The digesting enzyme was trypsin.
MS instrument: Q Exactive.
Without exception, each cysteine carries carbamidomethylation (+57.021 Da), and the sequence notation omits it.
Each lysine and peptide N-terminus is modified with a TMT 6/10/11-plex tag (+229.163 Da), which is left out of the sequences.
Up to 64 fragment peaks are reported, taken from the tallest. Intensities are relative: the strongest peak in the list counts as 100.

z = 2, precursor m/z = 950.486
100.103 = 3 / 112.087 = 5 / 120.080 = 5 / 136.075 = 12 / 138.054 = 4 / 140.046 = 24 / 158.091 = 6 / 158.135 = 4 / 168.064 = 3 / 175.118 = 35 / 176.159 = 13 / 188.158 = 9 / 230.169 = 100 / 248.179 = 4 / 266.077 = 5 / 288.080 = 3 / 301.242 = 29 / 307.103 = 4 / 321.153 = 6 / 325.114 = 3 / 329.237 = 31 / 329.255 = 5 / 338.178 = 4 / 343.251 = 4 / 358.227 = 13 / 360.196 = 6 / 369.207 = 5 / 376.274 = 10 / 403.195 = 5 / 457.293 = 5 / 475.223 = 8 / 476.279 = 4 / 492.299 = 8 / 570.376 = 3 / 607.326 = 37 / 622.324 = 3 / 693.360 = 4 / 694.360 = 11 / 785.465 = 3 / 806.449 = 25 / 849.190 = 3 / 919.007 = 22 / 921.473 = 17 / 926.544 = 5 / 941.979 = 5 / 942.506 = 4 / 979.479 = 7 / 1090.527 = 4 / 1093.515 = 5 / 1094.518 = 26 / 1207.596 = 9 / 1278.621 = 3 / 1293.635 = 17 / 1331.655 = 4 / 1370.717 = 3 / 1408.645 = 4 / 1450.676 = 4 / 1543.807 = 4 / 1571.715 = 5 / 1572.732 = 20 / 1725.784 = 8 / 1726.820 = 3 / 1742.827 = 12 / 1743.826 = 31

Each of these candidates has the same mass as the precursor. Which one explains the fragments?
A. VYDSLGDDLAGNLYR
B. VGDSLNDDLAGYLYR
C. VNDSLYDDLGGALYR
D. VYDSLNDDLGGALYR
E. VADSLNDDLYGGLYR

(A)

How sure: almost certain
Fragment assignments: 175.118 y1; 338.178 y2; 622.324 y5; 693.360 y6; 806.449 y7; 921.473 y8; 1093.515 y10; 1293.635 y12; 1408.645 y13; 1571.715 y14; 329.237 b1; 492.299 b2; 607.326 b3; 694.360 b4; 979.479 b7; 1094.518 b8; 1207.596 b9; 1278.621 b10; 158.091 y1-NH3; 321.153 y2-NH3; 301.242 a1; 941.979 precursor-NH3++; 288.080 GDD internal; 112.087 Imm-R-NH3; 136.075 Imm-Y; 230.169 whole tag